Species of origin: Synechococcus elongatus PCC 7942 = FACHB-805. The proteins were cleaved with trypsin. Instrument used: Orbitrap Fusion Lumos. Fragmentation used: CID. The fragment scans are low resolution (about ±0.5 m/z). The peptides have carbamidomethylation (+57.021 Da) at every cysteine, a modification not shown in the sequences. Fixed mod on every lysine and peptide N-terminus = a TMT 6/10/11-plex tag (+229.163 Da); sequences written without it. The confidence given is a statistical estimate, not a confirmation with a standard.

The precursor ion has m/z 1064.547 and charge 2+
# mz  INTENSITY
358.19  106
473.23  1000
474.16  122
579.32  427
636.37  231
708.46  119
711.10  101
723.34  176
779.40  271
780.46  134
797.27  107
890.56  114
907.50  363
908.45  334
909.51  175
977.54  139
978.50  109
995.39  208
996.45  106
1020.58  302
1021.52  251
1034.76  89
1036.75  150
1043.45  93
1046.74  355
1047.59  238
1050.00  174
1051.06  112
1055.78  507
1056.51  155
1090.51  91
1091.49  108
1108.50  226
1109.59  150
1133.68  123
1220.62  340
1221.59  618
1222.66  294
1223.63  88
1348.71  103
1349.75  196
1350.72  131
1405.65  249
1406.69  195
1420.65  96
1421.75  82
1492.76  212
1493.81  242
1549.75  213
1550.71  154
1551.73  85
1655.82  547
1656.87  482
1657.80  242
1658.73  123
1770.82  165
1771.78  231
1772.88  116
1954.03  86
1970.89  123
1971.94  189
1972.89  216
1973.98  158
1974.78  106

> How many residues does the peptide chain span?
It has 17 residues.

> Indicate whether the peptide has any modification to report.
No.

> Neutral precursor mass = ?
The value is 2127.079 Da, the product of (m/z − 1.00728) and 2.

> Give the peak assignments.
- y5, 579.32
- y6 +E, 708.46
- y7 +A, 779.40
- y8 +Q, 907.50
- y9 +I, 1020.58
- y10 +L, 1133.68
- y11 +S, 1220.62
- y12 +Q, 1348.71
- y13 +G, 1405.65
- y14 +S, 1492.76
- y15 +Y, 1655.82
- y16 +D, 1770.82
- b1 +Q, 358.19
- b2 +D, 473.23
- b3 +Y, 636.37
- b4 +S, 723.34
- b7 +GQS, 995.39
- b8 +L, 1108.50
- b9 +I, 1221.59
- b10 +Q, 1349.75
- b11 +A, 1420.65
- b12 +E, 1549.75
- b16, 1954.03
- b8-18, 1090.51
- b8-17, 1091.49
- prec-18^2+, 1055.78
- b2 iso1, 474.16
- b7 iso1, 996.45
- b8 iso1, 1109.59
- b9 iso1, 1222.66
- b10 iso1, 1350.72
- y13 iso1, 1406.69
- b11 iso1, 1421.75
- y14 iso1, 1493.81
- b12 iso1, 1550.71
- y15 iso1, 1656.87

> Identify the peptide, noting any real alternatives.
QDYSGQSLIQAEFASVR 99%

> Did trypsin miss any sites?
Count: 0.